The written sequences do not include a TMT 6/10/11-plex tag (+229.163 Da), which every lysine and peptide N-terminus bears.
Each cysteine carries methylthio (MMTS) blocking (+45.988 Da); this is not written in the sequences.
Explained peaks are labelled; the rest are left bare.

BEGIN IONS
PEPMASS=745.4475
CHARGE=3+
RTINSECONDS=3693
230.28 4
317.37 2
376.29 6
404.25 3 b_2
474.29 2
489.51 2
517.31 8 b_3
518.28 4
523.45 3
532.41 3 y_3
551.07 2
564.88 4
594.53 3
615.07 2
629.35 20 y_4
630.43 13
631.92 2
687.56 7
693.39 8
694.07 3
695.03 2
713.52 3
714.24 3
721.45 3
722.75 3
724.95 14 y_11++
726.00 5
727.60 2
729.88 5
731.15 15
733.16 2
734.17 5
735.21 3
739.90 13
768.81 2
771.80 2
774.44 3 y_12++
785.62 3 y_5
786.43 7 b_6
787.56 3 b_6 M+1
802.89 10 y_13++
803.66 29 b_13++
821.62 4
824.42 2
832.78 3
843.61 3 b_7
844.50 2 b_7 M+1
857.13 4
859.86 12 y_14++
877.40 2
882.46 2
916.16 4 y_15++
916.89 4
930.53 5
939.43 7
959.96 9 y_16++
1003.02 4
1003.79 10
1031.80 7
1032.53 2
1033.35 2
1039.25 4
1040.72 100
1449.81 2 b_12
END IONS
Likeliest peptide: SSLIGVGYTQTLRPGVK
Chance of being right: 99%
Alternatives: none in contention
PTMs: only the fixed ones | Precursor mass error: +0.3 ppm | Protein's organism: Homo sapiens | Precursor neutral mass: 2233.321 Da | Cleavage: one end was not made by the enzyme

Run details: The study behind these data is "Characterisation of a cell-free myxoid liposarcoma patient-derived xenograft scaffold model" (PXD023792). The specimen is from Homo sapiens. Sample details: material: decellularised tumour scaffold; clinical group: myxoid liposarcoma. Digested with trypsin. Tandem mass spectra were obtained on Orbitrap Fusion by means of CID fragmentation. Fragment m/z values are accurate only to about 0.5.